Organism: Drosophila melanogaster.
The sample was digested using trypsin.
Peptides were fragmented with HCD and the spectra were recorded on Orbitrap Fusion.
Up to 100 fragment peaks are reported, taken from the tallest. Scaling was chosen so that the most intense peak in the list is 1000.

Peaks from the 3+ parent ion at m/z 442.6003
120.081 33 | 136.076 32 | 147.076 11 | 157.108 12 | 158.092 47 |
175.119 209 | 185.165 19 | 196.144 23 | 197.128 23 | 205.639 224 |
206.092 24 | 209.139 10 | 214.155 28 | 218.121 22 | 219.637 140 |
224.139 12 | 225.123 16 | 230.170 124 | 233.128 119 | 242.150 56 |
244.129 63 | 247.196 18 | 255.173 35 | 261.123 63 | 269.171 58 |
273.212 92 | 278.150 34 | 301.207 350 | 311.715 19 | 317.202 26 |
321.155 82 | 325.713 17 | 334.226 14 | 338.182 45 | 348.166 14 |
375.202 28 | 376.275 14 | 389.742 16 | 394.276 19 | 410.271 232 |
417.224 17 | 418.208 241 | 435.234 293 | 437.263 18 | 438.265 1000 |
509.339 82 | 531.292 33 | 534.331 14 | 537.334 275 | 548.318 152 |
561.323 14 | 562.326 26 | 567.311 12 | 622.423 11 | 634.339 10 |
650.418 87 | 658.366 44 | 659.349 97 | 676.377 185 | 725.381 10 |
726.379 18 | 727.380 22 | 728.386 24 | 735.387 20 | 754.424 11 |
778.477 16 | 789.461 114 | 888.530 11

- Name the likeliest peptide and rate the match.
  1) (+229.16)-AHVLQLPYR | 0.99

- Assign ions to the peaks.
  - 136.076: Imm-Y
- 157.108: y1-H2O
- 158.092: y1-NH3
- 175.119: y1
- 214.155: internal-LQ-CO
- 218.121: y3^2
- 219.637: b2^2
- 230.170: cleaved tag
- 233.128: internal-PY-CO
- 242.150: internal-LQ
- 261.123: internal-PY
- 269.171: b3^2
- 273.212: a1
- 301.207: b1
- 321.155: y2-NH3
- 325.713: b4^2
- 338.182: y2
- 389.742: b5^2
- 410.271: a2
- 417.224: y3-H2O
- 418.208: y3-NH3
- 435.234: y3
- 438.265: b2
- 509.339: a3
- 531.292: y4-NH3
- 537.334: b3
- 548.318: y4
- 622.423: a4
- 650.418: b4
- 659.349: y5-NH3
- 676.377: y5
- 778.477: b5
- 789.461: y6
- 888.530: y7

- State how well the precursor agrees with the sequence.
  The mass error is -2.1 ppm, as the calculated m/z is 442.6012.